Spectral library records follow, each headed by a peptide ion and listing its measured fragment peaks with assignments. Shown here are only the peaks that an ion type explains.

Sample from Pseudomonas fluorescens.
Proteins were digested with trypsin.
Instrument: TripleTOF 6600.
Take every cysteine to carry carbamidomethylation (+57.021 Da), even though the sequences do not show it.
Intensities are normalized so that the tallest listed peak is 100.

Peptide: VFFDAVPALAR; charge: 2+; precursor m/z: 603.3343
86.096	8	imm. L/I
120.080	7	imm. F
219.149	14	a2
247.146	9	b2
410.171	2	int. FFD
433.208	2	int. FDAV
509.240	2	b4
527.330	61	y5
580.273	6	b5
626.398	9	y6
679.343	17	b6
697.431	21	y7
794.442	3	y8-H2O
812.463	35	y8
942.515	3	b9-H2O
959.531	100	y9
How sure: 99%

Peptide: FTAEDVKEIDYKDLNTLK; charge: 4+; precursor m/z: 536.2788
86.097	56	imm. L/I
120.081	100	imm. F
129.103	34	y1-H2O
130.088	11	y1-NH3
136.075	14	imm. Y
147.112	10	y1
221.130	82	a2
249.126	33	b2
564.231	17	b5
566.264	10	b10-NH3²⁺
632.000	14	y16³⁺
703.393	92	y6
847.450	9	y14²⁺
994.564	24	y8
1109.578	11	y9
1822.938	16	y15
1995.040	18	y17
How sure: 99%